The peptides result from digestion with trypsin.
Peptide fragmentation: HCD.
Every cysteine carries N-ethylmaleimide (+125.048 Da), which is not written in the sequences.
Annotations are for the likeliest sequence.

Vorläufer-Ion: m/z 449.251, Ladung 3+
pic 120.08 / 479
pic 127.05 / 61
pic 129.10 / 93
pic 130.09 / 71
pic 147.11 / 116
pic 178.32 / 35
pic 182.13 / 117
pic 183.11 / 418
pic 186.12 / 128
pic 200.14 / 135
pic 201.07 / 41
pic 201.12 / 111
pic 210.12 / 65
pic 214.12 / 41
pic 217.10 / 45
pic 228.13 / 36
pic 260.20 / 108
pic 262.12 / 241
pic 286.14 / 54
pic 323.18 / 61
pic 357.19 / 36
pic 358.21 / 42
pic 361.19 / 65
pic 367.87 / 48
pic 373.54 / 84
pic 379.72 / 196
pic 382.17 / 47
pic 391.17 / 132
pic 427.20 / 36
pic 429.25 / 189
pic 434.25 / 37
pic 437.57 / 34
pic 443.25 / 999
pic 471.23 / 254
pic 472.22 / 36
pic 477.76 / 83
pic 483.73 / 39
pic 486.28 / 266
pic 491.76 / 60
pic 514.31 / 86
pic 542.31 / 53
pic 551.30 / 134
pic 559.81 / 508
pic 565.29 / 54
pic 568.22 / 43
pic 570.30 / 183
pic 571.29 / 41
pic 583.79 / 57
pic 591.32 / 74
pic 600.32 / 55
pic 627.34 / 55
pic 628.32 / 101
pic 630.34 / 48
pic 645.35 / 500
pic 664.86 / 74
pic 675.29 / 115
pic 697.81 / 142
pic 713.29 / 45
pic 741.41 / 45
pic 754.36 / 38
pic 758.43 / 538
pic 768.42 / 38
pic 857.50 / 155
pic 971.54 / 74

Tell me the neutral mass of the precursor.
1344.731 Da, calculated as (m/z − 1.00728) × 3.

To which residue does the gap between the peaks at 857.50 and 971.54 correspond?
The gap amounts to 114.04; the matching residue is asparagine (N) at residue mass 114.04.

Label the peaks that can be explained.
147.11 y(1) +K
358.21 y(3) +PN
514.31 y(4) +R
645.35 y(5) +M
323.18 y(5)^2
758.43 y(6) +L
379.72 y(6)^2
857.50 y(7) +V
429.25 y(7)^2
971.54 y(8) +N
486.28 y(8)^2
559.81 y(9)^2 +F
373.54 y(9)^3
228.13 b(2) +QV
600.32 b(10)^2
129.10 y(1)-18
130.09 y(1)-17
628.32 y(5)-17
741.41 y(6)-17
477.76 y(8)-17^2
551.30 y(9)-17^2
210.12 b(2)-18
357.19 b(3)-18
471.23 b(4)-18
472.22 b(4)-17
570.30 b(5)-18
571.29 b(5)-17
591.32 b(10)-18^2
200.14 a(2)
443.25 prec-18^3
186.12 internal NV-28
214.12 internal NV
262.12 internal FN
361.19 internal VFN
120.08 imm. F

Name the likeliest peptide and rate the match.
QVFNVLMRPNK
Conf.: almost certain, 99%